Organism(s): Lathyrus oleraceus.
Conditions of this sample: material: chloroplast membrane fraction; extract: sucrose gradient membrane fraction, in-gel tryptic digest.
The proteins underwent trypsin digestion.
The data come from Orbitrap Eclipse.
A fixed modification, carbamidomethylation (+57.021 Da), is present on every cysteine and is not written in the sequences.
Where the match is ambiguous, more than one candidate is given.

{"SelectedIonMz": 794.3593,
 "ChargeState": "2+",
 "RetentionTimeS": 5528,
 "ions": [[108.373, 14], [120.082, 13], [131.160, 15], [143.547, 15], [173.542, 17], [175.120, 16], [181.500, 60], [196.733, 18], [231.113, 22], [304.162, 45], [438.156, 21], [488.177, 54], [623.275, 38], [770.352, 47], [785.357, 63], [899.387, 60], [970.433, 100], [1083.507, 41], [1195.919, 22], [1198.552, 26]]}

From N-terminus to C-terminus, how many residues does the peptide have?
The peptide has 13 residues.

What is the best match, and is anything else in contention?
QFNDLAEFFGDER, probability 99%

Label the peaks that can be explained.
175.12 (y1), 304.16 (y2), 623.28 (y5), 770.35 (y6), 899.39 (y7), 970.43 (y8), 1083.51 (y9), 1198.55 (y10), 488.18 (b4-NH3), 785.36 (prec-H2O²⁺), 120.08 (immonium F)

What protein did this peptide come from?
Cytochrome P450 monooxygenase 28 (KIW84_010534, A0A9D4YPN0, Pisum sativum), residues 254 to 266.

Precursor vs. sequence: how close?
Computed m/z 794.3573, giving +2.5 ppm error.